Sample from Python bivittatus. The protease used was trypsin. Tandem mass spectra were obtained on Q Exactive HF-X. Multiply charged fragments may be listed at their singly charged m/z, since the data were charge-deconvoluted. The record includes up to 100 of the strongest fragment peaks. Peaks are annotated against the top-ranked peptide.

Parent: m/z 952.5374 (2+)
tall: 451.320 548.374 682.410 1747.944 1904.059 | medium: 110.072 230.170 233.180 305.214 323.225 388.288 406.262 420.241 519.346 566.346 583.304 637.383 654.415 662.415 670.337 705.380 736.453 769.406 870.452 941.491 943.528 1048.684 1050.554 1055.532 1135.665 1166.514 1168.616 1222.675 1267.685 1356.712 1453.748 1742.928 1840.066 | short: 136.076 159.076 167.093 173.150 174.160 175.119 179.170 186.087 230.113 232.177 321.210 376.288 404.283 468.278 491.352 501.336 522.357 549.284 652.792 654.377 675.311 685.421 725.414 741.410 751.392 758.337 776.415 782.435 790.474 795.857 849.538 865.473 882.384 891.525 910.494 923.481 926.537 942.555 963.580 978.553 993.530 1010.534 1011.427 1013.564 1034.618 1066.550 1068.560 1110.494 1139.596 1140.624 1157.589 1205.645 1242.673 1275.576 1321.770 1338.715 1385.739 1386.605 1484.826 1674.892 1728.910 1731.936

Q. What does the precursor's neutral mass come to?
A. 1903.060 Da, calculated as (m/z − 1.00728) × 2.

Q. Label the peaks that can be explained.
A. 451.32 [y1], 548.37 [y2], 662.42 [y3], 790.47 [y4], 891.53 [y5], 978.55 [y6], 1222.68 [y8], 1385.74 [y9], 406.26 [b1], 519.35 [b2], 682.41 [b3], 926.54 [b5], 1013.56 [b6], 1242.67 [b8], 1356.71 [b9], 1205.65 [y8-NH3], 501.34 [b2-H2O], 491.35 [a2], 654.42 [a3], 675.31 [int. PFSTQN], 136.08 [Imm-Y], 305.21 [whole tag]

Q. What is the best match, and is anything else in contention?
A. (tmtpro)-TLYPFSTQNPK(tmtpro)
ID confidence: good

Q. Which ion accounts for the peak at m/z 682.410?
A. Assignment for m/z 682.410: b3, i.e. the first 3 residues (TLY), charge 1+.

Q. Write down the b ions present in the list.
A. b1, b2, b3, b5, b6, b8 and b9.

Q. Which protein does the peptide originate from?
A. Presequence protease, mitochondrial (PITRM1, A0A9F5J351), residues 48 to 58.

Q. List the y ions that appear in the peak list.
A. y1, y2, y3, y4, y5, y6, y8 and y9.